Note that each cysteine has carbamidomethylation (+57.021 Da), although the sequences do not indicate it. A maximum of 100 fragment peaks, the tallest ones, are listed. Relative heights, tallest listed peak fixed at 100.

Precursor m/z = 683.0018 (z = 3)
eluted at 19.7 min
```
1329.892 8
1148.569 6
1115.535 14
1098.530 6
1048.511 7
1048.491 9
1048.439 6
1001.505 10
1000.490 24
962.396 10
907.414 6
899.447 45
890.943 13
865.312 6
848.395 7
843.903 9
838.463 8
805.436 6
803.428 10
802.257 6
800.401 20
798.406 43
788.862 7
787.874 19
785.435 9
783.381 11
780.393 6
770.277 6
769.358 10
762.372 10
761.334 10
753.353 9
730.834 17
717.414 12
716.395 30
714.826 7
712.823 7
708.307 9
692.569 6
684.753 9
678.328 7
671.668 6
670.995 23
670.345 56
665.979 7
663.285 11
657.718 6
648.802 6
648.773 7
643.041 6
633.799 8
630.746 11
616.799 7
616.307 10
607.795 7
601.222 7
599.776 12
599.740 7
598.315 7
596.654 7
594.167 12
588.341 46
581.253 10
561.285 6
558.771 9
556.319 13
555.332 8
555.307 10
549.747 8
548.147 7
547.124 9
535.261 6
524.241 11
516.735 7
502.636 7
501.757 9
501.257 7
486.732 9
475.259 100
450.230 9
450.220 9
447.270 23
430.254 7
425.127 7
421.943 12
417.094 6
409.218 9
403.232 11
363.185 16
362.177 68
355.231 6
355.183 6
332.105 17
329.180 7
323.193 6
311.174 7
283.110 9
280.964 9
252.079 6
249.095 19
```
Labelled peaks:
ion	m/z
y5	555.31
y6	670.35
y7	798.41
y8	899.45
y8^2	450.23
y9	1000.49
y10	1115.54
b2	249.10
b3	362.18
b4	475.26
b5	588.34
b6	716.40
b7	803.43
y7-H2O	780.39
y10-NH3^2	549.75
y16-H2O^2	890.94
b7-H2O	785.44
int LQS	329.18
int SED	332.11
int LLQ	355.23
Best candidate: [-18.0106]-EHLLLQSEDTTQDSLHAK
Confidence: tentative, 60%
Next best: none found
Measured neutral mass: 2045.984 Da

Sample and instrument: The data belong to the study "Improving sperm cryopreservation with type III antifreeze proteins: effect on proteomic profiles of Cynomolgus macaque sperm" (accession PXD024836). Sample details: organism: Macaca fascicularis; material: sperm. Enzyme: trypsin. Instrument: timsTOF Pro.